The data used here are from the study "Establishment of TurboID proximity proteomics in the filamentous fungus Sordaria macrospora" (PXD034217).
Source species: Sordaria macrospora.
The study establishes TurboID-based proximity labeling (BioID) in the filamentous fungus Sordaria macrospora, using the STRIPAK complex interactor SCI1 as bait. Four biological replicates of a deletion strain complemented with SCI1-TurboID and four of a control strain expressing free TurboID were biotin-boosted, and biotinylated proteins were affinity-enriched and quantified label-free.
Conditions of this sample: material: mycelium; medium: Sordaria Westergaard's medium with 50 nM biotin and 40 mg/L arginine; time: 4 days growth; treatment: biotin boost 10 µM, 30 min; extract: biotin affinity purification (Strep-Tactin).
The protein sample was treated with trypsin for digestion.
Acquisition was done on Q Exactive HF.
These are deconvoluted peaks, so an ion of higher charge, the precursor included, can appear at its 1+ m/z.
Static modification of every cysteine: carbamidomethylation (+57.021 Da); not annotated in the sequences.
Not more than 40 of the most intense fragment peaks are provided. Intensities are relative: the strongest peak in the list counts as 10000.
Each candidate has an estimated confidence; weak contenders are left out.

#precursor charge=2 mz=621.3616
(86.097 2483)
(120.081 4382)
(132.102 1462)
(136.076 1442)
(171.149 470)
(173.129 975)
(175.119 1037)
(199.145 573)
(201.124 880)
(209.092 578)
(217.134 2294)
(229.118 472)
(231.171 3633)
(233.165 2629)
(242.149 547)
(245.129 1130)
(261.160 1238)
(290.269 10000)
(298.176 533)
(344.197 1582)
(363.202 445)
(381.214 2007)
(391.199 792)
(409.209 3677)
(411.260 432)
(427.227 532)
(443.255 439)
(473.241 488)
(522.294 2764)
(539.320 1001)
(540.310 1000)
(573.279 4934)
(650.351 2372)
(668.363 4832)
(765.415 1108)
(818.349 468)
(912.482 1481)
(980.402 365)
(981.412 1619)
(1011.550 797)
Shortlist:
1. EPSILQPFVVL	high
Chemical formula: C60H96N12O16; Monoisotopic mass: 1240.7067 Da; Precursor error: +1.5 ppm; Backbone bonds with an ion: 5 of 10; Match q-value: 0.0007; Protein: Glutamate synthase [NADH] (SMACR_02431, A0A8S8ZNE8); Species: Sordaria macrospora; Neutral mass: 1240.709 Da; Peptide ends: one end was not made by the enzyme
Annotation:
86.097: imm L/I
120.081: imm F
132.102: y(1)
171.149: VV-CO internal
173.129: SI-CO internal
199.145: VV internal
201.124: SI internal
209.092: b(2)-H2O
217.134: PF-CO internal
231.171: y(2)
242.149: LQ internal
245.129: PF internal
298.176: PSI internal
344.197: PFV internal
409.209: b(4)-H2O
411.260: PSIL internal
522.294: b(5)-H2O
539.320: PSILQ internal
650.351: b(6)-H2O
668.363: b(6)
765.415: b(7)
912.482: b(8)
1011.550: b(9)